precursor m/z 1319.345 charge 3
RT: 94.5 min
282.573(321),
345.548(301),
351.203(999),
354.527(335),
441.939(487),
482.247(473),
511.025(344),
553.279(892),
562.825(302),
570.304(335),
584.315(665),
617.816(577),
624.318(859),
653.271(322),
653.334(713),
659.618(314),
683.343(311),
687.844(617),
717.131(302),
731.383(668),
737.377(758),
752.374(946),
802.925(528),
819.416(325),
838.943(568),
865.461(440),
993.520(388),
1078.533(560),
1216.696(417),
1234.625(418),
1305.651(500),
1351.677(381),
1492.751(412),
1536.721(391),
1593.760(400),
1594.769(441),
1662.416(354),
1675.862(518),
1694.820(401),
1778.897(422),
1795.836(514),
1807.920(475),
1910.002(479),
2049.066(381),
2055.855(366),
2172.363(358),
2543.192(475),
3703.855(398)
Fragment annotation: 351.20 (y3+) | 482.25 (y4+) | 553.28 (y5+) | 624.32 (y6+) | 752.37 (y7+) | 865.46 (y8+) | 993.52 (y9+) | 1593.76 (y15+) | 1694.82 (y16+) | 584.32 (b5+) | 731.38 (b6+) | 1078.53 (b9+) | 1234.63 (b11+) | 617.82 (b11++) | 1305.65 (b12+) | 653.33 (b12++) | 802.93 (b15++) | 687.84 (b13-H2O++) | 737.38 (b14-H2O++) | 1594.77 (y15+ 13C)
Top candidate: DRNVVFSPYGVASVLAMLQLTTGGETQQQIQAAMGFK (prob. 0.98)
Calculated monoisotopic mass: 3954.9972 Da
Share of listed intensity explained: 53%
Bonds covered: 15 of 36
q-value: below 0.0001
Measured neutral mass: 3955.013 Da
Residues the ladder does not order: D1-V5, S7-Y9, G10-V11, S13-L15, A16-T21, G23-Q28, G35-K37

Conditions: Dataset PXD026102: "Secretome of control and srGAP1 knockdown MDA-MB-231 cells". The biological material was derived from Homo sapiens. The study asks how knockdown of the Rho GTPase-activating protein srGAP1 changes the proteins secreted by MDA-MB-231 breast cancer cells, in relation to metastasis. Conditioned media from control and srGAP1 shRNA knockdown cells were compared by label-free proteomics, with three biological replicates each measured in technical duplicate. The sample: strain: MDA-MB-231; material: conditioned medium (secretome); health: breast cancer; time: 48 h conditioning. The proteins were cleaved with trypsin. The mass spectrometer was Q Exactive HF.